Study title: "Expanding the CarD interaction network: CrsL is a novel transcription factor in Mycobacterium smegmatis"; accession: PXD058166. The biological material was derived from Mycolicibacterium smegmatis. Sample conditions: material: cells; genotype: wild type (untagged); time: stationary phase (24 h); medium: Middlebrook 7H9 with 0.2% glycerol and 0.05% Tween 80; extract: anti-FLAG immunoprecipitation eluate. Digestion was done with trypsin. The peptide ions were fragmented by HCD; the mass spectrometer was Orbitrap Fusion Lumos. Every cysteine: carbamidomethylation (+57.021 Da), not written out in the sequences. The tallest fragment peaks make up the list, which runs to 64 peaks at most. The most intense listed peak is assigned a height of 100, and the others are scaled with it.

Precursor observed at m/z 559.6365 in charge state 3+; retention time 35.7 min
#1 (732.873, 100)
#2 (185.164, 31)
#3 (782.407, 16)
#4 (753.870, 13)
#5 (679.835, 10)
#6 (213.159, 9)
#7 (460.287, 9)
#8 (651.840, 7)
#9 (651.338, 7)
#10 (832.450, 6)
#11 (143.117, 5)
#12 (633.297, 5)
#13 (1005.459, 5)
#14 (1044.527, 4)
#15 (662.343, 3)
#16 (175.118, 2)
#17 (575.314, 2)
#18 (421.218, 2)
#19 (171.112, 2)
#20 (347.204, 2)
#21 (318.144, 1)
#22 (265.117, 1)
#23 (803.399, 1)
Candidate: LVYTRPDGLSDLTAR
Certainty: 0.99
Modified residues: none
Monoisotopic mass: 1675.8893 Da
Precursor mass error: -1.0 ppm
Bonds covered: 10 of 14
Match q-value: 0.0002
Organism: Mycolicibacterium smegmatis
Observed mass: 1675.888 Da
Peak identities: 175.118: y1 | 347.204: y3 | 460.287: y4 | 575.314: y5 | 662.343: y6 | 832.450: y8 | 1044.527: y10 | 651.338: y12²⁺ | 732.873: y13²⁺ | 782.407: y14²⁺ | 213.159: b2 | 185.164: a2 | 143.117: internal-GL-CO | 171.112: internal-GL | 265.117: internal-YT | 421.218: internal-YTR | 651.840: y12²⁺ 13C